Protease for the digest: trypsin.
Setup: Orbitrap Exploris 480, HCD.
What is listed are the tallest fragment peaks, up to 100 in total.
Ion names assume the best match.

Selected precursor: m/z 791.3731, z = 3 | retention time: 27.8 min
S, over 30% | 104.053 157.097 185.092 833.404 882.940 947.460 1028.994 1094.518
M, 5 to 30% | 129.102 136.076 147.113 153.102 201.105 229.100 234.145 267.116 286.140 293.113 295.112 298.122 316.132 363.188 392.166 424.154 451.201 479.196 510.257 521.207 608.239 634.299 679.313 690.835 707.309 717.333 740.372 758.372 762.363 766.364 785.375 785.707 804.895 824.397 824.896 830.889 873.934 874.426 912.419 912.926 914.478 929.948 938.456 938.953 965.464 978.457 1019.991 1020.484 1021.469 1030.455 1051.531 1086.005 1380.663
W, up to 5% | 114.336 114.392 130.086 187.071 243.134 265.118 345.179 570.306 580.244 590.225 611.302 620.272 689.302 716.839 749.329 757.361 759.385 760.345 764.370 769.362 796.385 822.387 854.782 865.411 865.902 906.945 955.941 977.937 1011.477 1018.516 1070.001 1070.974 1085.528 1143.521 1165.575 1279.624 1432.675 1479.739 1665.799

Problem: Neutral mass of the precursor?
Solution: That works out to 2371.097 Da: (m/z − 1.00728) × 3.

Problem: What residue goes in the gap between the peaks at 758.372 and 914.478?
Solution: The spacing of 156.106 matches arginine (R), whose residue mass is 156.101.

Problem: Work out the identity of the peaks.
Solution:
mz,ion
104.053,imm(M)
129.102,y1-H2O
130.086,y1-NH3
136.076,imm(Y)
147.113,y1
157.097,a2
185.092,b2
187.071,int. GE
201.105,int. PM-CO
229.100,int. PM
234.145,y2
265.118,int. YE-CO
267.116,int. MY-CO
286.140,int. EVG
293.113,int. YE
295.112,int. MY
298.122,b3-H2O
316.132,b3
345.179,y3-H2O
363.188,y3
392.166,int. PMY
424.154,int. MYE
451.201,a4
479.196,b4
510.257,y4
521.207,int. PMYE
580.244,a5
590.225,b5-H2O
608.239,b5
611.302,y5
620.272,int. PMYEV
679.313,a6
689.302,b6-H2O
690.835,y11 2+
707.309,b6
740.372,y12 2+
758.372,y6
762.363,y19 3+
785.375,precursor-H2O 3+
785.707,precursor-H2O 3+ isotope
796.385,y13-NH3 2+
804.895,y13 2+
824.397,y14-H2O 2+
824.896,y14-NH3 2+
833.404,y14 2+
873.934,y15-H2O 2+
874.426,y15-NH3 2+
882.940,y15 2+
914.478,y7
938.456,y16-H2O 2+
938.953,y16-NH3 2+
947.460,y16 2+
1019.991,y17-H2O 2+
1020.484,y17-NH3 2+
1028.994,y17 2+
1051.531,y8
1086.005,y18-NH3 2+
1094.518,y18 2+
1165.575,y9
1279.624,y10
1380.663,y11
1479.739,y12
1665.799,y14

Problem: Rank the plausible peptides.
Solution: {"SPMYEVGEVTNNHRFTFESK": "99%"}